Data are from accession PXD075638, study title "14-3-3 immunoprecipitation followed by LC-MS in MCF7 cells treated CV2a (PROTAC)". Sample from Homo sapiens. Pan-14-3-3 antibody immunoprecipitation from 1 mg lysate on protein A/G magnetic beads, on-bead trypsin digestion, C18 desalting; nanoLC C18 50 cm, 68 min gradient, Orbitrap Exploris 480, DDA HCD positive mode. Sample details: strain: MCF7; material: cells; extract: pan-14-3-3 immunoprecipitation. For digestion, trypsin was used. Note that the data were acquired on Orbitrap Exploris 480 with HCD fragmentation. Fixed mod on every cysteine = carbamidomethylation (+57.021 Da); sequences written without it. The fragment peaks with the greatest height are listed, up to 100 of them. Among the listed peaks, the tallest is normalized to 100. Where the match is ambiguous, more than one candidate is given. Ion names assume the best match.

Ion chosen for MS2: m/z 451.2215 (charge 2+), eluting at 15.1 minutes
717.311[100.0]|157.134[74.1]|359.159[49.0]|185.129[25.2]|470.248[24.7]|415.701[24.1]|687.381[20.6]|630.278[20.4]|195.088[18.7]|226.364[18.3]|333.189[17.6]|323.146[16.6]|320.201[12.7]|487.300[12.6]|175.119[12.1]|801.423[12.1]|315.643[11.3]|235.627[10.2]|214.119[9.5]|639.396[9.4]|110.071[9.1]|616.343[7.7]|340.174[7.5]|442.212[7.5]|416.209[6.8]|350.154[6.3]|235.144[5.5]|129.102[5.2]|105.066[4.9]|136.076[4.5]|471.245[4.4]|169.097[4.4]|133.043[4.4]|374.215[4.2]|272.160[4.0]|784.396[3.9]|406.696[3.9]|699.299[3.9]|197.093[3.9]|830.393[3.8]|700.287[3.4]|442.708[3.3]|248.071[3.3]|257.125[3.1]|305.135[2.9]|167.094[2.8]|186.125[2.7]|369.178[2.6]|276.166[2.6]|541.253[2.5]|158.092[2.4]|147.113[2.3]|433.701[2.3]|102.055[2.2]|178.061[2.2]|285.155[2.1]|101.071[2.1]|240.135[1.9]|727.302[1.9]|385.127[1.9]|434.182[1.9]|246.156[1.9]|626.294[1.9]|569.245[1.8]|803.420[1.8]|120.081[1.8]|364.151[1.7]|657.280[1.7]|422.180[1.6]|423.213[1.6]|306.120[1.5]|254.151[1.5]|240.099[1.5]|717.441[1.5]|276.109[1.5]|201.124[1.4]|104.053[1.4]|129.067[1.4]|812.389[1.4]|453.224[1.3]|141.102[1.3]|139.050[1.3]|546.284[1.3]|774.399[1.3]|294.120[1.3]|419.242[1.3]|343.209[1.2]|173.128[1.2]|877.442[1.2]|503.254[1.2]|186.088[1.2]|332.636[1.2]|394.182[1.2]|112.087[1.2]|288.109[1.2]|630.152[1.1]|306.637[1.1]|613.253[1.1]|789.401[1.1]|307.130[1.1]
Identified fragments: {"y(6)": 717.311, "a(2)": 157.134, "y(6)²⁺": 359.159, "b(2)": 185.129, "y(4)": 470.248, "y(7)²⁺": 415.701, "y(5)": 630.278, "int(HG)": 195.088, "y(3)": 333.189, "y(1)": 175.119, "y(5)²⁺": 315.643, "y(4)²⁺": 235.627, "imm H": 110.071, "parent-H2O²⁺": 442.212, "y(6)-H2O²⁺": 350.154, "imm C(cam)": 133.043, "b(3)": 272.160, "y(7)-H2O²⁺": 406.696, "y(6)-H2O": 699.299, "y(7)": 830.393, "y(6)-NH3": 700.287, "parent-NH3²⁺": 442.708, "int(SC)": 248.071, "int(HG-CO)": 167.094, "y(2)": 276.166, "a(5)": 541.253, "y(1)-NH3": 158.092, "int(SCH)": 385.127, "b(5)": 569.245, "b(3)-H2O": 254.151, "int(LS)": 201.124, "y(7)-H2O": 812.389, "y(4)-NH3": 453.224, "int(LS-CO)": 173.128, "imm R-NH3": 112.087, "y(5)-H2O²⁺": 306.637, "y(5)-NH3": 613.253, "y(5)-NH3²⁺": 307.130}
Potential peptides:
1. ALSCHGTR (0.99)
Calculated mass: 900.4236 Da; Mass error: +5.4 ppm; Share of listed intensity explained: 65%; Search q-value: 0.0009; Source protein: Protein TANC2 (TANC2, Q9HCD6); Protein positions: 385-392; Specificity: one end was not made by the enzyme; Order not shown by the fragments: none